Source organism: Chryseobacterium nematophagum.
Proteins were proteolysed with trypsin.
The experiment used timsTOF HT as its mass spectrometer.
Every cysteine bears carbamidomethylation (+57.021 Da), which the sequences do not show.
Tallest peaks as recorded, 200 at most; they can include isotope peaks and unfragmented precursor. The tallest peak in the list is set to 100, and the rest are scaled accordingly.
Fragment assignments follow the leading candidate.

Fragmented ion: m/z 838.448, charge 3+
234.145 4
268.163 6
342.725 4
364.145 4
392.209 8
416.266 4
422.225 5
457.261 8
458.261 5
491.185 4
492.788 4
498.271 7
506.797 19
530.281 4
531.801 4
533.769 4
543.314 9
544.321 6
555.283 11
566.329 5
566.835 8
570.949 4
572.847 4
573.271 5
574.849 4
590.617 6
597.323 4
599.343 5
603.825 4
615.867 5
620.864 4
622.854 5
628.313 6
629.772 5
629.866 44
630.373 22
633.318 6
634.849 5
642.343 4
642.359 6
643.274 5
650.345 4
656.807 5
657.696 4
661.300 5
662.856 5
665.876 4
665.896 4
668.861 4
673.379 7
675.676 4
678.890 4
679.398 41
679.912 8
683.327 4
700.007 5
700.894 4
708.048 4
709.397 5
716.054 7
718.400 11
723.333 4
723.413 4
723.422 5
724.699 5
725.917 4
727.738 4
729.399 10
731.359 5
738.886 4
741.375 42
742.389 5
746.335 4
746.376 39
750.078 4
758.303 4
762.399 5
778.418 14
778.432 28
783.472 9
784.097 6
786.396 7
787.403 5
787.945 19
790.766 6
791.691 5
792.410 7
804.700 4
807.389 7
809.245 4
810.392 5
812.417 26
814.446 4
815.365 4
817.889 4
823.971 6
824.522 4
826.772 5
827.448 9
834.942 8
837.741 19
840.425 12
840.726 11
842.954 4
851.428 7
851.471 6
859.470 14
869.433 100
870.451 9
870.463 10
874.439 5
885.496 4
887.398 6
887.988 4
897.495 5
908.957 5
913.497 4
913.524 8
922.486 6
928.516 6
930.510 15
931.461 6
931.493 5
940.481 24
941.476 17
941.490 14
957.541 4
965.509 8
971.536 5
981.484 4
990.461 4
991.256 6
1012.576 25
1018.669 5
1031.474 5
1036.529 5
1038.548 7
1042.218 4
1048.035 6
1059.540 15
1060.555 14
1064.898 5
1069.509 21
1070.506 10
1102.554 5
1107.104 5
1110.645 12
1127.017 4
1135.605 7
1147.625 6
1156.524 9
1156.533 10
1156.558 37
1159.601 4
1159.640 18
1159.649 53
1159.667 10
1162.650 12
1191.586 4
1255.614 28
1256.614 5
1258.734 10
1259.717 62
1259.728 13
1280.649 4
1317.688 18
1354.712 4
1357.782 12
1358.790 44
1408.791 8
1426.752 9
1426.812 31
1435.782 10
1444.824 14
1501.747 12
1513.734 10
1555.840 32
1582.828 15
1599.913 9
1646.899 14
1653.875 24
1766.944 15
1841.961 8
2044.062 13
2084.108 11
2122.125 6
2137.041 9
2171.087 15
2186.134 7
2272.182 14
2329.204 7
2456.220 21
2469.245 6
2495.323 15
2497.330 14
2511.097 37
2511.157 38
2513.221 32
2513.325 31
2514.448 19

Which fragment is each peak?
234.145: y2 +SK, 392.209: y4 +SA, 555.283: y5 +Y, 741.375: y7 +SV, 812.417: y8 +A, 869.433: y9 +G, 940.481: y10 +A, 1069.509: y11 +E, 1156.558: y12 +S, 1255.614: y13 +V, 628.313: y13^2, 1354.712: y14 +V, 1501.747: y15 +F, 1841.961: y18 +LQV, 2329.204: y22, 913.524: b8, 457.261: b8^2, 1012.576: b9 +V, 506.797: b9^2, 1159.649: b10 +F, 1258.734: b11 +V, 629.866: b11^2, 1357.782: b12 +V, 679.398: b12^2, 1444.824: b13 +S, 851.471: b16^2 +EAG, 930.510: b18^2 +AS, 2122.125: b20 +VY, 851.428: y9-H2O, 742.389: y15-H2O^2, 1582.828: y16-H2O, 792.410: y16-NH3^2, 620.864: b11-H2O^2, 1426.812: b13-H2O, 1555.840: b14-H2O, 778.432: b14-H2O^2, 814.446: b15-NH3^2, 842.954: b16-NH3^2, 971.536: b19-NH3^2, 2513.325: p, 630.373: b11^2+i, 941.476: y10+i, 941.490: y10+i, 1070.506: y11+i, 1256.614: y13+i, 1259.728: b11+i

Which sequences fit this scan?
IAFDKPLQVFVVSEAGASVYSASK (confidence 99%)
Likely interfering peptide: ELNIILKGDVDGSVEALSDQLQR [z=3] - 544.321: y4, 746.376: y6, 824.522: b7, 1059.540: y9, 1653.875: b16, 1766.944: b17